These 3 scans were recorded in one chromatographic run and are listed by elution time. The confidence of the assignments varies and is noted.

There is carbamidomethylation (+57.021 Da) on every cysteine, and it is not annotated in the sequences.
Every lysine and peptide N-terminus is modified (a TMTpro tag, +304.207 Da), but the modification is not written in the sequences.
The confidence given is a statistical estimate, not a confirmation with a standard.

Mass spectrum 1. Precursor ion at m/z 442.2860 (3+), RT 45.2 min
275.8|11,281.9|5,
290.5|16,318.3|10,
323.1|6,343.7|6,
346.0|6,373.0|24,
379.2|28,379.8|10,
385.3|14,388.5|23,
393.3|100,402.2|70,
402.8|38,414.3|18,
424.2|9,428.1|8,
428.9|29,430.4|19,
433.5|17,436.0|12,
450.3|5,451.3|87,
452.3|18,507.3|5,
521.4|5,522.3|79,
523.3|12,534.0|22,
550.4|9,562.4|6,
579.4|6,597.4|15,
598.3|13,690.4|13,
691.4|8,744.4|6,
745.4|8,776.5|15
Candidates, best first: unidentified

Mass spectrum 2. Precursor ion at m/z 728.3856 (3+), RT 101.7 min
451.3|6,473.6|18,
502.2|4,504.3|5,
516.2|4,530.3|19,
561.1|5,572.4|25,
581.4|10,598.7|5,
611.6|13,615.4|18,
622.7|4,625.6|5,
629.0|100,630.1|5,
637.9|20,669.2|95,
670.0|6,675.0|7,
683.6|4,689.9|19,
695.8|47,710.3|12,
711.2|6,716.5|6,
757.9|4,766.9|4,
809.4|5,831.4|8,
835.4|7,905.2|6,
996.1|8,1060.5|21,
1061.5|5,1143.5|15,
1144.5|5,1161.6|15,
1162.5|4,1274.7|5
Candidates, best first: unassigned

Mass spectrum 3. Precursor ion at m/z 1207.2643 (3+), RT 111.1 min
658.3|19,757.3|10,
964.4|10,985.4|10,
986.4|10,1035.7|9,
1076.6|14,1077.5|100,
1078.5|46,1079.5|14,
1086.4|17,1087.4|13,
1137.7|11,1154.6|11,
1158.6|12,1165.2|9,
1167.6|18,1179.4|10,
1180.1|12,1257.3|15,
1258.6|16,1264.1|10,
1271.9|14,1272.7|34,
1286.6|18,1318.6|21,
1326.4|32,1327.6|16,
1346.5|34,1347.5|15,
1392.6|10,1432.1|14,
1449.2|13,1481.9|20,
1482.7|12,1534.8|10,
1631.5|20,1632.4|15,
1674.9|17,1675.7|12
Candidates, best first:
1. ECQNQLPGDPCILEFEVSITDLVQNGSPR	probable, 90%
Identified fragments:
b6+: 1077.5
b6+ isotope: 1078.5
b9+: 1346.5
a9+ or b20++: 1318.6
b23++: 1481.9
b26++: 1631.5
y6+: 658.3
b17++: 1167.6
y12+: 1286.6
y10+: 1086.4
b27++: 1674.9
b19-H2O++: 1258.6
b9+ isotope: 1347.5
y23++: 1271.9
b22++: 1432.1
y10+ isotope: 1087.4
b17-H2O++: 1158.6
y20++: 1137.7
y9+: 985.4
y7+: 757.3
b5+: 964.4
y25++: 1392.6

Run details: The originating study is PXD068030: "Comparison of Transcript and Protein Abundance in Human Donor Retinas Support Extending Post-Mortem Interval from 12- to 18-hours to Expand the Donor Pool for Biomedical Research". The sample is from Homo sapiens. Recorded for this sample: material: retina (macular punch inferior to fovea); mixed in multiplex: post-mortem interval 12 h and 18 h, 7 donors; fraction: high pH fraction 24% acetonitrile. The protease here was trypsin. Precursors were fragmented using CID; instrument: Orbitrap Eclipse. Fragment m/z values are accurate only to about 0.5.